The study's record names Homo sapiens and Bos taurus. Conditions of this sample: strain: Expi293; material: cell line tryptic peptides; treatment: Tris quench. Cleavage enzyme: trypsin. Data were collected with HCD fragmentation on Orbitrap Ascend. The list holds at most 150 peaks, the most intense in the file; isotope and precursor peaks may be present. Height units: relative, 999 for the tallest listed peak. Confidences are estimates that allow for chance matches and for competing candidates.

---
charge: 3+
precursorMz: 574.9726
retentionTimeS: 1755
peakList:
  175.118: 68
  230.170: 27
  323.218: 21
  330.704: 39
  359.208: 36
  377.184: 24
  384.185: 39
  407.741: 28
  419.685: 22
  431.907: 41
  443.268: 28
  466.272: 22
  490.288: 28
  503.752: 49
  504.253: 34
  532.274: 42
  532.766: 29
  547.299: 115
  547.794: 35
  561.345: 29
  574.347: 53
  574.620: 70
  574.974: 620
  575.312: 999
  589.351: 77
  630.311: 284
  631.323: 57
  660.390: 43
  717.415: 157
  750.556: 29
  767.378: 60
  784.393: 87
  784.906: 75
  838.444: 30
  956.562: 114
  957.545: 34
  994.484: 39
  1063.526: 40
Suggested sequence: [TMTpro]-GAGVAGPAAHPGVSDR
Probability: 90%
Other contenders: -
Elemental formula: C67[13C]7H120N22[15N]2O23
Intensity explained: 77%
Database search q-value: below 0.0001
Order taken from the database: G1-G3, P7-A9, P11-V13, S14-D15
Peak annotations: prec^3 M+1 at 575.312, prec^3 at 574.974, y_6 at 630.311, b_6 at 717.415, b_10^2 at 547.299, b_9 at 956.562, b_4 at 589.351, y_1 at 175.118, y_7 at 767.378, y_10^2 at 503.752, b_5 at 660.390, y_11^2 at 532.274, y_11 at 1063.526, y_7^2 at 384.185, y_10^2 M+1 at 504.253, b_3 at 490.288, y_3 at 377.184